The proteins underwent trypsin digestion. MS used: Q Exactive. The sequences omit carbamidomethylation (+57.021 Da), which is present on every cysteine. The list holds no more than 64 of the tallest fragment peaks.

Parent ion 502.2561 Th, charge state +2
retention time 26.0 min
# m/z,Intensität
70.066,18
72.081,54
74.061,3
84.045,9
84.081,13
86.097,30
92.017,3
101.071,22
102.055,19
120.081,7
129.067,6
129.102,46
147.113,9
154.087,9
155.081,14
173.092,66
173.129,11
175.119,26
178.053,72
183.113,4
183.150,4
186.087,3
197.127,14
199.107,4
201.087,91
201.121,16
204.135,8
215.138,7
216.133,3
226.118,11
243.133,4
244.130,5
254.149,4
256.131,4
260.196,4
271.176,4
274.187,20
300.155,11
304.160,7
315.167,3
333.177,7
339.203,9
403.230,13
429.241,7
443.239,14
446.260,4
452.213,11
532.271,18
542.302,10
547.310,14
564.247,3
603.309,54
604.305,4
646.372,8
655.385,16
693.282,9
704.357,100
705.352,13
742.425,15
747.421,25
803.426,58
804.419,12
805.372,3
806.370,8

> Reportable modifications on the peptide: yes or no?
No reportable modification.

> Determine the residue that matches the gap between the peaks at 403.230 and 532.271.
The spacing of 129.041 matches glutamate (E), whose residue mass is 129.043.

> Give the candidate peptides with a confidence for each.
AEVTAEEVR, high

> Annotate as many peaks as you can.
[(704.357, "y6"), (201.087, "b2"), (173.092, "a2"), (803.426, "y7"), (603.309, "y5"), (72.081, "immonium V"), (175.119, "y1"), (274.187, "y2"), (102.055, "immonium E"), (532.271, "y4"), (403.230, "y3"), (300.155, "b3"), (84.045, "immonium E-H2O"), (74.061, "immonium T")]
Likely also present: AGQTVTIEGK (2+, m/z 502.27): b2 129.067, y1 147.113, y2 204.135, y3 333.177, y4 446.260, y5 547.310, y7 747.421